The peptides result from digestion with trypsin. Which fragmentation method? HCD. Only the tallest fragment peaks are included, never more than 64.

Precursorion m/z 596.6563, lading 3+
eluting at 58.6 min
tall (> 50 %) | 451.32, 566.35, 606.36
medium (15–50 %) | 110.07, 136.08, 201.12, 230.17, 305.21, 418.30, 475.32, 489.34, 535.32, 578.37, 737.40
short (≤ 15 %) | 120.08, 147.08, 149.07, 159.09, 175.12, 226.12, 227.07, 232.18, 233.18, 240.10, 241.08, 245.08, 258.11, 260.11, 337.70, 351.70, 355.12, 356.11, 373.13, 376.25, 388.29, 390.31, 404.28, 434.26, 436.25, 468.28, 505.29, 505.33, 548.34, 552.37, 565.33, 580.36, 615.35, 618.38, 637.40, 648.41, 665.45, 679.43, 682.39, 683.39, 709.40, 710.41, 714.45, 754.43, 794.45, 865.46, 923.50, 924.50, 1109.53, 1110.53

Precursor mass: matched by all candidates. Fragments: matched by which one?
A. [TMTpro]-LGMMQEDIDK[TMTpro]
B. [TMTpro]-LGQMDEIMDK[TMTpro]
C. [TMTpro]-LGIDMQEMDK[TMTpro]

(A)

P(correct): 0.99
Peak identities:
mz,ion
451.32,y(1)
566.35,y(2)
679.43,y(3)
794.45,y(4)
923.50,y(5)
418.30,b(1)
475.32,b(2)
606.36,b(3)
737.40,b(4)
865.46,b(5)
1109.53,b(7)
548.34,y(2)-H2O
390.31,a(1)
578.37,a(3)
709.40,a(4)
227.07,ED-H2O internal
240.10,QE-H2O internal
245.08,ED internal
258.11,QE internal
260.11,MQ internal
355.12,QED-H2O internal
373.13,QED internal
305.21,whole tag
924.50,y(5) isotope